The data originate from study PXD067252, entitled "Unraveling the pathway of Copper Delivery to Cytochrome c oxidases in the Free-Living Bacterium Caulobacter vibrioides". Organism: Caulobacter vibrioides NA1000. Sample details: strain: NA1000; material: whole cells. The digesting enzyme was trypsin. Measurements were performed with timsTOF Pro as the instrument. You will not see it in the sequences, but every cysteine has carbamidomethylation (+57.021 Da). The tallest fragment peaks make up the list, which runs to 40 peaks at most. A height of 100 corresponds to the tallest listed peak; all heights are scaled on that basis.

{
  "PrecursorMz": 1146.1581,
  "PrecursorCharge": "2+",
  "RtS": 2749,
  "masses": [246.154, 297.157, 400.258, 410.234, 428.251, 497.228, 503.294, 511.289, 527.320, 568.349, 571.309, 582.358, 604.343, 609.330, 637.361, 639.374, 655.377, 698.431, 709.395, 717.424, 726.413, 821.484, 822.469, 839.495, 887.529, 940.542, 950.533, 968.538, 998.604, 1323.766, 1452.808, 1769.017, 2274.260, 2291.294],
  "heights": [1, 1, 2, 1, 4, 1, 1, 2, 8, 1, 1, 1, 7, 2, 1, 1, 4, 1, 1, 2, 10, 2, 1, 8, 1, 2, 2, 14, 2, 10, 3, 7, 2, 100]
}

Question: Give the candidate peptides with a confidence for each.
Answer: SGLGLVQALEPLDLPAITLGSAR (confidence 0.99)

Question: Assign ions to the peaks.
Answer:
m/z 246.154: y2
m/z 503.294: y5
m/z 604.343: y6
m/z 717.424: y7
m/z 998.604: y10
m/z 1323.766: y13
m/z 1452.808: y14
m/z 428.251: b5
m/z 527.320: b6
m/z 655.377: b7
m/z 726.413: b8
m/z 839.495: b9
m/z 968.538: b10
m/z 297.157: b4-18
m/z 637.361: b7-18
m/z 709.395: b8-17
m/z 821.484: b9-18
m/z 822.469: b9-17
m/z 950.533: b10-18
m/z 400.258: a5
m/z 940.542: a10
m/z 2291.294: precursor

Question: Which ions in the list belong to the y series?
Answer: y2, y5, y6, y7, y10, y13 and y14.